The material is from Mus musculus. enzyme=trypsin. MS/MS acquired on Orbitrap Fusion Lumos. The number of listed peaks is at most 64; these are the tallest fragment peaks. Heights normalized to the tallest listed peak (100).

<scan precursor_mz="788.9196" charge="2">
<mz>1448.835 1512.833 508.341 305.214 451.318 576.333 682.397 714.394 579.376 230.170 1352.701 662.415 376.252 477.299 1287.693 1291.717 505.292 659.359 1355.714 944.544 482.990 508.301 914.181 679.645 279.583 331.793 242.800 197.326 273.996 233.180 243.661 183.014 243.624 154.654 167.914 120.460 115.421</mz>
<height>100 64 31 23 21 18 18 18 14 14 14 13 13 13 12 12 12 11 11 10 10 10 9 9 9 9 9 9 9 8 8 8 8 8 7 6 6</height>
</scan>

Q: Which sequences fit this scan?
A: (tmtpro)-AEAM(ox)QM(ox)AGK(tmtpro) 99%

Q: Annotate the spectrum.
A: 508.34: y_2, 305.21: intact tag, 451.32: y_1, 576.33: b_3, 579.38: y_3, 662.42: y_4-64, 376.25: b_1, 477.30: a_2, 505.29: b_2

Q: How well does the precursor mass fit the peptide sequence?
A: Expected m/z 788.9196; deviation 0.0 ppm.

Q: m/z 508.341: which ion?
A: You are looking at y_2 at m/z 508.341, which corresponds to the last 2 residues (GK), charge 1+.